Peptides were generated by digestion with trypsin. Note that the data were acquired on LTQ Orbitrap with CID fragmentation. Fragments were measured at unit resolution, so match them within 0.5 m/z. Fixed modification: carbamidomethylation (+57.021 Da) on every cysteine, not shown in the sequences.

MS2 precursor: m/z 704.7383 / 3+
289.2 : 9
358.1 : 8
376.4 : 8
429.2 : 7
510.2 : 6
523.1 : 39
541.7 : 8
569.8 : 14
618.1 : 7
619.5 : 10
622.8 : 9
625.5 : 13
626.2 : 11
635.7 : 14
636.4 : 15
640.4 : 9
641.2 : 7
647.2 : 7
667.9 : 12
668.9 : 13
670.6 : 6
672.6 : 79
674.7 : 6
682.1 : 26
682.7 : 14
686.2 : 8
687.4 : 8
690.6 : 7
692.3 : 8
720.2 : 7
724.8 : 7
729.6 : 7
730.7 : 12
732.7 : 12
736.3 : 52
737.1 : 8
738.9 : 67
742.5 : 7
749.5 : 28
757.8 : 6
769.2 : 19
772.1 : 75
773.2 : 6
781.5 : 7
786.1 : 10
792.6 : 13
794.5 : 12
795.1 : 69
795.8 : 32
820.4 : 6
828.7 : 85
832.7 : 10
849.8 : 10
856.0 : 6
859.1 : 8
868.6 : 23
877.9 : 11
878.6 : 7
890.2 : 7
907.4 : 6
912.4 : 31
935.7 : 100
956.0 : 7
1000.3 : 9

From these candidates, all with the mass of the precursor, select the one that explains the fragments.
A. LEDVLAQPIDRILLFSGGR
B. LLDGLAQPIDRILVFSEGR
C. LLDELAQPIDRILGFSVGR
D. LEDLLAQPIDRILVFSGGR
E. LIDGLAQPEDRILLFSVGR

Which one? A, LEDVLAQPIDRILLFSGGR. For the b and y ions, the match counts are 23 for A, 2 for B, 2 for C, 11 for D and 1 for E.

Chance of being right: 99%
Fragment annotation: [(289.2, "y3"), (523.1, "y5"), (636.4, "y6"), (749.5, "y7"), (672.6, "y12++"), (736.3, "y13++"), (772.1, "y14++"), (828.7, "y15++"), (877.9, "y16++"), (935.7, "y17++"), (1000.3, "y18++"), (769.2, "b7"), (626.2, "b11++"), (682.7, "b12++"), (738.9, "b13++"), (795.1, "b14++"), (912.4, "b16++")]